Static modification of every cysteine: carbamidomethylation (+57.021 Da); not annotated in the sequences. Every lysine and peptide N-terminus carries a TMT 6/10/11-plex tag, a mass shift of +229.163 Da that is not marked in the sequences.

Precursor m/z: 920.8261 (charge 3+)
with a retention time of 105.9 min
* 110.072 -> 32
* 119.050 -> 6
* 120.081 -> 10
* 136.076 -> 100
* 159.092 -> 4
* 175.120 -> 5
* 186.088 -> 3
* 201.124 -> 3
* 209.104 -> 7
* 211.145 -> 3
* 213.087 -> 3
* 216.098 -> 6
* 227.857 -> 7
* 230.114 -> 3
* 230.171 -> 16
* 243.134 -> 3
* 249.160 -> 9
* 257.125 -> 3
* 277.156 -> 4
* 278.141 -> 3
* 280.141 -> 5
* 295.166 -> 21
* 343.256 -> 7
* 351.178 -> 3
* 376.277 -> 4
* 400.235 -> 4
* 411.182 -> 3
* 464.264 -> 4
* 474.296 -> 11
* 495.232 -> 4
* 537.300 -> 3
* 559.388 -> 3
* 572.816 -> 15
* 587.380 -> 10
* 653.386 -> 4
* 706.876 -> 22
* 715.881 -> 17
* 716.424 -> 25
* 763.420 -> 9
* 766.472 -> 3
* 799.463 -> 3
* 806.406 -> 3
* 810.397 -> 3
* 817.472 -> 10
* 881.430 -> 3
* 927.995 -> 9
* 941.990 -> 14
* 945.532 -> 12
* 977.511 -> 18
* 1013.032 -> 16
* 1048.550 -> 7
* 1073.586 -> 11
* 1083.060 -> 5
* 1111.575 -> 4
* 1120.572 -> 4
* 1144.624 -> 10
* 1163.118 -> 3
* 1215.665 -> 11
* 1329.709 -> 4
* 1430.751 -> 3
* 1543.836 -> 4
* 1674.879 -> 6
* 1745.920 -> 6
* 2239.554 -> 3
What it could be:
1. LMLETQQAANTLMAHAAASGLLYL (confidence 0.99)
Precursor mass error: +0.4 ppm
Intensity explained: 71%
Cleavages seen: 20 of 23
Source protein: MICOS complex subunit Mic60 (Mitofilin, P91928)
Position in protein: 716-739
Species: Drosophila melanogaster
Observed mass: 2759.456 Da
Order not shown by the fragments: S19-G20, Y23-L24
Assigned peaks: y2+ 295.166, b1+ 343.256, b2+ 474.296, b3+ 587.380, b4+ 716.424, b5+ 817.472, b6+ 945.532, b7+ 1073.586, b8+ 1144.624, b9+ 1215.665, b10+ 1329.709, b11+ 1430.751, b12+ 1543.836, b13+ 1674.879, b14+ 1745.920, b15++ 941.990, b16++ 977.511, b17++ 1013.032, b18++ 1048.550, b20++ 1120.572, y2-H2O+ 277.156, b5-H2O+ 799.463, b19-H2O++ 1083.060, b20-H2O++ 1111.575, a3+ 559.388, internal AN 186.088, internal AH 209.104, internal NT 216.098, internal TQ 230.114, internal LE 243.134, internal QQ 257.125, internal AHA 280.141, internal AHAA 351.178, internal MAHA 411.182, H immonium 110.072, Y immonium 136.076, whole tag 230.171

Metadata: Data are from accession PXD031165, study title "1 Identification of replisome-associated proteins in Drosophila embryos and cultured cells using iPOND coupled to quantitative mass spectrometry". The sample originates from Drosophila melanogaster. The protein sample was treated with trypsin for digestion. The peptide ions were fragmented by HCD.